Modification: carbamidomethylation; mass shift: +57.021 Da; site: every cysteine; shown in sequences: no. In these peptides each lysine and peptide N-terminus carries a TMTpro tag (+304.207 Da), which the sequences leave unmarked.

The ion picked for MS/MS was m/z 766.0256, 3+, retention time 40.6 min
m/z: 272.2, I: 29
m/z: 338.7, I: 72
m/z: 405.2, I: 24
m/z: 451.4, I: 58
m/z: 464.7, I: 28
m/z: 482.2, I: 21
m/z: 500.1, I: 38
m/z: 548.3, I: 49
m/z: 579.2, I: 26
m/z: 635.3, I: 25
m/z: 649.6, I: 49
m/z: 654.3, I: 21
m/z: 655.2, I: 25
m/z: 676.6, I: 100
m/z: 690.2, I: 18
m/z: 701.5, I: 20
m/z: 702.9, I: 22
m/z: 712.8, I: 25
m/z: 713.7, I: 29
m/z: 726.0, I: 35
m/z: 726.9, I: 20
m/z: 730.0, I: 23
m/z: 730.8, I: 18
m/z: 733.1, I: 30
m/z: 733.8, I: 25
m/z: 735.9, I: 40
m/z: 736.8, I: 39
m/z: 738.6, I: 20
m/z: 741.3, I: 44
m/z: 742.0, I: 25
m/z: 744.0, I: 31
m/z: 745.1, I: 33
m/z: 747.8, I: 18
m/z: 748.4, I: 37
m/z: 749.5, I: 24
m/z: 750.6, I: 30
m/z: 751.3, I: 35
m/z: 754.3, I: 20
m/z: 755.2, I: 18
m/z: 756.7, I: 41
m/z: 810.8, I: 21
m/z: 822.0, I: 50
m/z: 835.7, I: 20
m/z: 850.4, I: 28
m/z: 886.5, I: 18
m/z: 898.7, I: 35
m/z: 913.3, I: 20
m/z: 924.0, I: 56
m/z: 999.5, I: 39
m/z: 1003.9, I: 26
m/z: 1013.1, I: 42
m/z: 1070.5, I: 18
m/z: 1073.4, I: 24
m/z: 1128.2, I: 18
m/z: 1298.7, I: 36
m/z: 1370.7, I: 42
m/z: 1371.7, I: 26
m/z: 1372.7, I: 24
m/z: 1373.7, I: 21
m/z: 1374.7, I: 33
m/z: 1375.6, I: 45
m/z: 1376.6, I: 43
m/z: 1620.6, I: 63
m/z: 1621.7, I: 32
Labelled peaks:
y2	272.2
y6(2+)	338.7
y4	482.2
b2	548.3
y5	579.2
y6	676.6
y12(2+)	690.2
b13(2+)	810.8
b14-H2O(2+)	850.4
b17-H2O(2+)	1003.9
b17(2+)	1013.1
b13	1620.6
b13 13C	1621.7
Ranked matches:
- DQPGASGDNDDDEPPPLPR, 90%
Chemical formula: C89[13C]7H147N25[15N]2O38
Error: -1.1 ppm
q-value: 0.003
Organism: Mus musculus
Observed mass: 2295.055 Da
Order not shown by the fragments: D1-Q2, P3-G7, D8-E13, P16-L17, P18-R19

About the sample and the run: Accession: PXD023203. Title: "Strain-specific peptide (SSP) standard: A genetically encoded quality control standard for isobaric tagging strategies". The sample originates from Mus musculus. Conditions of this sample: material: liver; mixed channels: liver from 8 mouse strains (129S1/SvImJ, A/J, C57BL/6J, CAST/EiJ, NOD/ShiLtJ, NZO/HlLtJ, PWK/PhJ, WSB/EiJ). The peptides come from proteins digested with trypsin. For these measurements the instrument was Orbitrap Eclipse and fragmentation was done by CID. MS2 resolution: low (0.5 m/z tolerance).